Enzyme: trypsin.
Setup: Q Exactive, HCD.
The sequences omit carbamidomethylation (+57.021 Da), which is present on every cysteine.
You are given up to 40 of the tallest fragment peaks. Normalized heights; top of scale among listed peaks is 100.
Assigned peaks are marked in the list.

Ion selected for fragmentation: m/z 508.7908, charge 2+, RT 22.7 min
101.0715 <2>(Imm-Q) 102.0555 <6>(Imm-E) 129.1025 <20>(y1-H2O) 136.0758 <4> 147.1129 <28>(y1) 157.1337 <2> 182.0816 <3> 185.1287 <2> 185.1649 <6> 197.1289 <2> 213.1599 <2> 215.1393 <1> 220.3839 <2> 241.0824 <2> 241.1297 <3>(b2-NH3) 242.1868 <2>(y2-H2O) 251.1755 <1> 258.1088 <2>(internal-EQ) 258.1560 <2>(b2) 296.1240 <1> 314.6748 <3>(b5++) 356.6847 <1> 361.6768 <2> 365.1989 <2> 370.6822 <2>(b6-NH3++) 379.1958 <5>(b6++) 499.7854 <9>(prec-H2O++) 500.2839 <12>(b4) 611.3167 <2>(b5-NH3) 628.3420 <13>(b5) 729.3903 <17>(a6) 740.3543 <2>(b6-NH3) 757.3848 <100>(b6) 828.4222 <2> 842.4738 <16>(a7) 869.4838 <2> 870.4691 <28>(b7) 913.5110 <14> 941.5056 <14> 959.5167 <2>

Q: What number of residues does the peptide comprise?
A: 8 residues.

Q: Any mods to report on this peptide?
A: Nope.

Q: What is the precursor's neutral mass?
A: The expression (m/z − 1.00728) × 2 evaluates to 1015.567 Da.

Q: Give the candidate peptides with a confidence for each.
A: TRLEQELK - almost certain